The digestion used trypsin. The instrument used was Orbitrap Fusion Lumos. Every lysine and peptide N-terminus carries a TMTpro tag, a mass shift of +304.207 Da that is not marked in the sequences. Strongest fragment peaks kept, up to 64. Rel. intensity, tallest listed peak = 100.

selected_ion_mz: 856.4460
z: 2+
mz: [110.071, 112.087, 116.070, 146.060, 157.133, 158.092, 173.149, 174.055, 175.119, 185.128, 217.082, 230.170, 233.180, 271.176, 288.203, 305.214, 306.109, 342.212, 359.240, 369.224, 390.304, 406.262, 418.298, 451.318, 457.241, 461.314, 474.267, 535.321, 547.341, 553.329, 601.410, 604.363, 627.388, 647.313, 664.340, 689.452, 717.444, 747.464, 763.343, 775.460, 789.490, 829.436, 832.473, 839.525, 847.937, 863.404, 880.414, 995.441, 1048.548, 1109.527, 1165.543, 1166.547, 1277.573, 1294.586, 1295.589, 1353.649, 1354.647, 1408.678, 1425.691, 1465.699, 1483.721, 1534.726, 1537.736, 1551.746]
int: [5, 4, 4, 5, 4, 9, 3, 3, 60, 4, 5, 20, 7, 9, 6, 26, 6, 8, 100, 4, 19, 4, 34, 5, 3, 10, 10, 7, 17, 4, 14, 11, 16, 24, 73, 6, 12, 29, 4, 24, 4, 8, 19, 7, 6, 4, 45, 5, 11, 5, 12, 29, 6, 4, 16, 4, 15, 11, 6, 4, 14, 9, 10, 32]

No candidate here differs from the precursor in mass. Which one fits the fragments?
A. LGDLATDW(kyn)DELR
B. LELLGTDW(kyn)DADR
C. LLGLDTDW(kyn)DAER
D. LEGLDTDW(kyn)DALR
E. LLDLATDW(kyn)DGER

Select D (LEGLDTDW(kyn)DALR).

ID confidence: 0.90
Matched peaks: 112.087 -> Imm-R-NH3, 157.133 -> int(AL-CO), 158.092 -> y1-NH3, 175.119 -> y1, 185.128 -> int(AL), 217.082 -> int(DT), 271.176 -> y2-NH3, 288.203 -> y2, 305.214 -> whole tag, 306.109 -> int(DW(kyn)), 342.212 -> y3-NH3, 359.240 -> y3, 390.304 -> a1, 418.298 -> b1, 457.241 -> y4-NH3, 474.267 -> y4, 547.341 -> b2, 604.363 -> b3, 647.313 -> y5-NH3, 664.340 -> y5, 689.452 -> a4, 717.444 -> b4, 832.473 -> b5, 847.937 -> prec-NH3²⁺, 880.414 -> y7, 995.441 -> y8, 1048.548 -> b7, 1165.543 -> y10, 1277.573 -> y11-NH3, 1294.586 -> y11, 1353.649 -> b9